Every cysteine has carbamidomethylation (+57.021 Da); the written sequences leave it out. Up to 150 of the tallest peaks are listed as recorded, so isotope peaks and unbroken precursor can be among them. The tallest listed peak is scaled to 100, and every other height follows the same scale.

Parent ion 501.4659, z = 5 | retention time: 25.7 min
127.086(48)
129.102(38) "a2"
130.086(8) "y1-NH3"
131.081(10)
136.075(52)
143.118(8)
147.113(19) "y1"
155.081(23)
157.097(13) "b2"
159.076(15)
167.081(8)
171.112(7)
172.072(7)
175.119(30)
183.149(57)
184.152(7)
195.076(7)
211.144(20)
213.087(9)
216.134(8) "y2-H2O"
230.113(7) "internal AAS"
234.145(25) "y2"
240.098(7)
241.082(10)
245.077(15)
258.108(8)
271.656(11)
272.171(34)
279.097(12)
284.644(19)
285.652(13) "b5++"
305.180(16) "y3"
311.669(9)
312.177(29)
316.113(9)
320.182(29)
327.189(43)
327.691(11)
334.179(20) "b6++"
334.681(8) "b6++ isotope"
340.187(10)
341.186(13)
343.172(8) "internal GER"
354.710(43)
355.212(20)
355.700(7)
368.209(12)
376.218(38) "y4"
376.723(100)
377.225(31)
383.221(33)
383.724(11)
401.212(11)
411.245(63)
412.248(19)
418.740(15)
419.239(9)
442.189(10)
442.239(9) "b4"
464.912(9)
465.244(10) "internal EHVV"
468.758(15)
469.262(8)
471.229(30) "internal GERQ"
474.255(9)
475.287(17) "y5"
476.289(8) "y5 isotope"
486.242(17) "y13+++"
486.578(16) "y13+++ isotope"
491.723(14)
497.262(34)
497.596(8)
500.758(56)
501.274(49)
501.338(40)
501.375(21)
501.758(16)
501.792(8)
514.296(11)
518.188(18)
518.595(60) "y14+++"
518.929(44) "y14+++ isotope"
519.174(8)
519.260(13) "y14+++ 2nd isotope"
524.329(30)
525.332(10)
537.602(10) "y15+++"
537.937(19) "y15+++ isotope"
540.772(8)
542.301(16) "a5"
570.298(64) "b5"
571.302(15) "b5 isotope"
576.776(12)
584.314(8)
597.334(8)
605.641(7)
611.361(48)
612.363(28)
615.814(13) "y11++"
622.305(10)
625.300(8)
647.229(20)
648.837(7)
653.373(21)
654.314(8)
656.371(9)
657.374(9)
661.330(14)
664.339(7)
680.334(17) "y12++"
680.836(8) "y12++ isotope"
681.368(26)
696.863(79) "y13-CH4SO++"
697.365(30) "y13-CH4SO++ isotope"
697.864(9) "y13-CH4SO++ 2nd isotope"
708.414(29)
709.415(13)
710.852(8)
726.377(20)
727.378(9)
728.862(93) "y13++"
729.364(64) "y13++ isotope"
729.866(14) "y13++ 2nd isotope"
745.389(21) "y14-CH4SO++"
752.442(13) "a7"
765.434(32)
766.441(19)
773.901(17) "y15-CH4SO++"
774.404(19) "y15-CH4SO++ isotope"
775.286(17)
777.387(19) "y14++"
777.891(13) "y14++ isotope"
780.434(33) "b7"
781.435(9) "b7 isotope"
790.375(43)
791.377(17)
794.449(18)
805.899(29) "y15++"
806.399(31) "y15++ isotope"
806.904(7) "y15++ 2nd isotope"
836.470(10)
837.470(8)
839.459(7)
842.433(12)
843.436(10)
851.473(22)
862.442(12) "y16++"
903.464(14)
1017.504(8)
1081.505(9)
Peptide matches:
* VGERQPLLGPPESM[Oxidation]REHVVAASK (confident)
Calculated monoisotopic mass: 2502.3013 Da
Precursor mass error: -3.3 ppm
Matched intensity: 37%
Residues whose order the peaks leave open: V1-G2, E3-R4, S13-V18

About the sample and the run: The sample was obtained from Homo sapiens. Recorded for this sample: clinical group: histologically normal; time: fetal; material: testis; extract: basic reversed-phase peptide fractionation; method: basic reversed-phase fractionation, LTQ Orbitrap Elite; fraction: 07. Protease used: trypsin. Fragmented by HCD.